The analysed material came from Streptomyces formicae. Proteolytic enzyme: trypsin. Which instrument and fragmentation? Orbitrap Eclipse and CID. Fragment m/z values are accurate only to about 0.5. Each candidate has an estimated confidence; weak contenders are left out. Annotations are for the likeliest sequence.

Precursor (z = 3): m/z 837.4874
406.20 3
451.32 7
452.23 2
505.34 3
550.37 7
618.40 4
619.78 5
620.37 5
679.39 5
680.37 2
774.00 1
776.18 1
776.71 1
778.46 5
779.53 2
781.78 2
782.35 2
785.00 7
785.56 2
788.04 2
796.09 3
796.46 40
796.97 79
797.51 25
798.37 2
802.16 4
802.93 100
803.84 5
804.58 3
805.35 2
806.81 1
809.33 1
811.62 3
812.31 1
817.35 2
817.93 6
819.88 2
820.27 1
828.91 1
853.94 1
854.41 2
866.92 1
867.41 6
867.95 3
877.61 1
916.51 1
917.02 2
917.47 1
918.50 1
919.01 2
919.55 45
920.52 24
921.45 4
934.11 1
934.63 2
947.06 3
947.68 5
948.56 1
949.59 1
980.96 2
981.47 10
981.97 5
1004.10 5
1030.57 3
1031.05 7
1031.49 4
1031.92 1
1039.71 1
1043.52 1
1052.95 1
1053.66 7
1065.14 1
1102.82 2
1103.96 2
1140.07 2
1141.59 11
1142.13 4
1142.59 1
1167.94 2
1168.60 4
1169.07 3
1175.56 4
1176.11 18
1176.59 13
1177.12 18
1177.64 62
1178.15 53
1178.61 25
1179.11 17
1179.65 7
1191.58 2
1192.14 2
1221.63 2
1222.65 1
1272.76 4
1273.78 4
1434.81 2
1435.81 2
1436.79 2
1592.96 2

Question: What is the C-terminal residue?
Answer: K (lysine).

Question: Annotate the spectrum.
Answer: y1 +K(tmtpro) 451.32, y2 +V 550.37, y3 +E 679.39, y4 +V 778.46, y10 1272.76, y12^2+ +YR 796.97, y15^2+ +GED 947.06, b1 +(tmtpro)-T 406.20, b2 +V 505.34, b3 +L 618.40, b5 +GE 804.58, b6 +D 919.55, b16^2+ 981.47, b8-NH3 1221.63, y1 M+1 452.23, y3 M+1 680.37, y4 M+1 779.53, b6 M+1 920.52, b8-NH3 M+1 1222.65, y10 M+1 1273.78

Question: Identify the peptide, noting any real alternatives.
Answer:
  (tmtpro)-TVLGEDYRPAGVAVVEVK(tmtpro) - near certain, 99%

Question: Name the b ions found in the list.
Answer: b1, b2, b3, b5, b6 and b16.

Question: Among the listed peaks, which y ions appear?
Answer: y1, y2, y3, y4, y10, y12 and y15.